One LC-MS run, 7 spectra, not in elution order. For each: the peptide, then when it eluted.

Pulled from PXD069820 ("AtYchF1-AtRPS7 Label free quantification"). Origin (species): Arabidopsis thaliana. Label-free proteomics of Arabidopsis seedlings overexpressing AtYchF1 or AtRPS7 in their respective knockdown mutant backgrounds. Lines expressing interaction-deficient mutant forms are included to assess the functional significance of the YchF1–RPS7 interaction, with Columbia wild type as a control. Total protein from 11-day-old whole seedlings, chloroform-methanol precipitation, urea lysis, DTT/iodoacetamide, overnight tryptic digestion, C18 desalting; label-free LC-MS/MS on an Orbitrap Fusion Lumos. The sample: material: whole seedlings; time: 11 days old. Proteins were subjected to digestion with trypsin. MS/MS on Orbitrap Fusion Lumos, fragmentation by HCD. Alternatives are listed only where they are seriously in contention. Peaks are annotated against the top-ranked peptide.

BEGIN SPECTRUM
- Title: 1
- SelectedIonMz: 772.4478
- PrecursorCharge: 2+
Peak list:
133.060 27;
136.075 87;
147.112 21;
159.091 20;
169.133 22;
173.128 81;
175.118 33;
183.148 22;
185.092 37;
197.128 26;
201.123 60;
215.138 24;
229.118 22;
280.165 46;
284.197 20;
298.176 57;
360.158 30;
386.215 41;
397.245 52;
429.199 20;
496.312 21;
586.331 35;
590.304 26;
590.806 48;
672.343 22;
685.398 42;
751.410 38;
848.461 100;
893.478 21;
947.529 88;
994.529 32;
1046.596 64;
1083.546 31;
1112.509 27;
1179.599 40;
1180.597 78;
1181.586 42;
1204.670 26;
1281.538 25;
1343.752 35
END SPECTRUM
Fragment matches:
175.118,y1
386.215,y3
586.331,y5
685.398,y6
848.461,y7
947.529,y8
1046.596,y9
201.123,b2
298.176,b3
280.165,b3-H2O
173.128,a2
169.133,int(VP-CO)
185.092,int(PS)
197.128,int(VP)
397.245,int(VPSI)
496.312,int(PSIVV)
136.075,immonium Y
Peptide: TVPSIVVYVTVPNR (confident)
Recorded at 53.1 min

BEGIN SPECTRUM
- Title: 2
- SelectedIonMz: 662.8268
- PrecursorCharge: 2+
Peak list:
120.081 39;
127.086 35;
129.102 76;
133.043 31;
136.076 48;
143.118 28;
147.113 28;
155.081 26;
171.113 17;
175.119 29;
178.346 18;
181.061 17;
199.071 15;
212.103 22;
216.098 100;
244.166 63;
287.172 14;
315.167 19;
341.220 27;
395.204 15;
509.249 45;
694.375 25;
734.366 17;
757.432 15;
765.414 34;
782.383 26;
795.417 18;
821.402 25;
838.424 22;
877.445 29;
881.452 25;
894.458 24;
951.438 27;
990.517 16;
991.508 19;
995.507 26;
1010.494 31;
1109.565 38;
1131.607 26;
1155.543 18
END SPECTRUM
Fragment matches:
147.113,y1
782.383,y6
881.452,y7
1010.494,y8
1109.565,y9
216.098,b2
315.167,b3
129.102,y1-H2O
199.071,b2-NH3
287.172,a3
120.081,immonium F
Peptide: SQVEVMEFEVK (confident)
Probable second peptide in the scan: AVC(cam)TEAGMFALR, 2+, precursor 663.32. Ions: b2 171.113, y1 175.119, y6 694.375, y7 765.414, y8 894.458, y9 995.507, y10 1155.543
Recorded at 40.3 min

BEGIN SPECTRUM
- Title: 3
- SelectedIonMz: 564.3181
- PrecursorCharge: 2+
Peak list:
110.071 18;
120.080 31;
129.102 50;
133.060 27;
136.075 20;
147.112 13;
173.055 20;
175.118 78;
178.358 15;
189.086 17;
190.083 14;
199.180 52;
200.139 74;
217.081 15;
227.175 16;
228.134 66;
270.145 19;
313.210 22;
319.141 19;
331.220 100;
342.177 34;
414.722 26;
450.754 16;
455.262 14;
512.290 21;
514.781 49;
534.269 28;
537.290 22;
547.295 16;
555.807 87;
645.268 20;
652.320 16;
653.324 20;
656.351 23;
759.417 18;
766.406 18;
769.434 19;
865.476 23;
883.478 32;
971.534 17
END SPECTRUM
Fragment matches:
175.118,y1
331.220,y2
450.754,y7++
228.134,b2
342.177,b3
455.262,b4
313.210,y2-H2O
656.351,y5-NH3
769.434,y6-NH3
883.478,y7-NH3
200.139,a2
555.807,precursor-NH3++
Peptide: NLNLNLDRR (confident)
Recorded at 22.0 min

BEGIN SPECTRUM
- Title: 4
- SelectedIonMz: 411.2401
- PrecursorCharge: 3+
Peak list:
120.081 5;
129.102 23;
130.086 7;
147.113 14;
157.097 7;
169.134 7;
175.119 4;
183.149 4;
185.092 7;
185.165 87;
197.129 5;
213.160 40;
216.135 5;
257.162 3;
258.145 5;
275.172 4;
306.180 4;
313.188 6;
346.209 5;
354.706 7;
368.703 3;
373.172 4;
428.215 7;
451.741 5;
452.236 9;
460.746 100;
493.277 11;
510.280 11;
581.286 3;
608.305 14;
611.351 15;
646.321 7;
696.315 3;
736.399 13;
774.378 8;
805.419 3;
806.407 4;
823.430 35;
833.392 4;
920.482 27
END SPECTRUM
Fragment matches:
147.113,y1
275.172,y2
346.209,y3
493.277,y4
608.305,y5
736.399,y6
368.703,y6++
823.430,y7
920.482,y8
460.746,y8++
510.280,y9++
213.160,b2
129.102,y1-H2O
130.086,y1-NH3
257.162,y2-H2O
258.145,y2-NH3
805.419,y7-H2O
806.407,y7-NH3
451.741,y8-H2O++
452.236,y8-NH3++
185.165,a2
157.097,int(PS-CO)
169.134,int(VP-CO)
185.092,int(PS)
197.129,int(VP)
216.135,int(SK)
313.188,int(PSK)
428.215,int(PSKD)
646.321,int(PSKDFA)
120.081,immonium F
Peptide: VIVPSKDFAQK (confident)
Recorded at 20.2 min

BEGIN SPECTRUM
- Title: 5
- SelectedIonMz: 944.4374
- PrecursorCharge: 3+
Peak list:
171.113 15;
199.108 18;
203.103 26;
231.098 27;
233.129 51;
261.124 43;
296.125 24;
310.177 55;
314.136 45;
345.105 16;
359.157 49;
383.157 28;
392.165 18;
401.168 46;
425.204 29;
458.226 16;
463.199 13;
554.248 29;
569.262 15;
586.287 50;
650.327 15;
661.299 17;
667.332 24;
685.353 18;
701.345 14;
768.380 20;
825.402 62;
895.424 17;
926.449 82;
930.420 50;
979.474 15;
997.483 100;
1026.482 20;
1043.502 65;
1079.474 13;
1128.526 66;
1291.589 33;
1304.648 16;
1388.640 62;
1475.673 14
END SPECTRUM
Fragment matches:
310.177,y2
425.204,y3
554.248,y4
667.332,y5
768.380,y6
825.402,y7
926.449,y8
997.483,y9
1128.526,y10
1291.589,y11
1388.640,y12
1475.673,y13
231.098,b2
359.157,b3
458.226,b4
701.345,b6
930.420,b8
1043.502,b9
979.474,y9-H2O
1026.482,b9-NH3
203.103,a2
171.113,int(PT-CO)
199.108,int(PT)
233.129,int(PY-CO)
261.124,int(PY)
296.125,int(PTD-H2O)
314.136,int(PTD)
345.105,int(DND)
392.165,int(PYM)
401.168,int(PTDS)
463.199,int(PYMA)
Peptide: TEQVKDNDLPTDSPYMATGTLEDYK (confident)
Recorded at 41.4 min

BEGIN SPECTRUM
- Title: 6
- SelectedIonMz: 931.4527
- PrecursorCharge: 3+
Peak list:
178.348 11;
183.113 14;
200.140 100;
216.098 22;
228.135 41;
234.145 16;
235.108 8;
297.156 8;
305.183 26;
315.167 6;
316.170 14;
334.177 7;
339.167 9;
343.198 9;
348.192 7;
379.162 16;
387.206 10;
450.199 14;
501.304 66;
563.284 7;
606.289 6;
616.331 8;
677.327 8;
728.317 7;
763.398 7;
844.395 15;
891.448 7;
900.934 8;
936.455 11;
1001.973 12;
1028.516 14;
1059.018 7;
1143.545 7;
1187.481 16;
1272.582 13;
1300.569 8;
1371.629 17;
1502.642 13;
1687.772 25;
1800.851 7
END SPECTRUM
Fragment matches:
234.145,y2
305.183,y3
501.304,y5
616.331,y6
763.398,y7
1028.516,y9
1143.545,y10
1272.582,y11
1687.772,y15
844.395,y15++
1800.851,y16
900.934,y16++
936.455,y17++
1001.973,y18++
228.135,b2
315.167,b3
606.289,b5
677.327,b6
297.156,b3-H2O
200.140,a2
216.098,int(SQ)
235.108,int(YA)
316.170,int(AIM)
348.192,int(YAI)
379.162,int(SQY)
387.206,int(AIMA)
450.199,int(SQYA)
Peptide: NISQYAIMAIGMQVEDHQFDPVASK (confident)
Recorded at 58.3 min

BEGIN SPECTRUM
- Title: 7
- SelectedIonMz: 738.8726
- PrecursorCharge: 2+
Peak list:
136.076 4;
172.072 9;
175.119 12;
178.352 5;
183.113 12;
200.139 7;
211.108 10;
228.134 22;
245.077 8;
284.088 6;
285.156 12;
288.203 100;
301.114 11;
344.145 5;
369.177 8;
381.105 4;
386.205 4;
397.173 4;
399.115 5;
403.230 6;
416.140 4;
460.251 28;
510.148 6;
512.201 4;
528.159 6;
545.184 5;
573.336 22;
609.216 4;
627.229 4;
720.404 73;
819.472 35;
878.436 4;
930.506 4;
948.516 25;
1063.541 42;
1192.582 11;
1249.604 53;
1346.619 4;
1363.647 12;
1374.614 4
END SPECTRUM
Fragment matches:
175.119,y1
288.203,y2
403.230,y3
460.251,y4
573.336,y5
720.404,y6
819.472,y7
948.516,y8
1063.541,y9
1192.582,y10
1249.604,y11
1363.647,y12
228.134,b2
285.156,b3
386.205,y3-NH3
930.506,y8-H2O
1346.619,y12-NH3
211.108,b2-NH3
397.173,b4-NH3
512.201,b5-NH3
200.139,a2
172.072,int(NG)
245.077,int(ED)
301.114,int(NGE)
344.145,int(DEV)
416.140,int(NGED)
Peptide: INGEDEVFIGDIR (confident)
Recorded at 44.6 min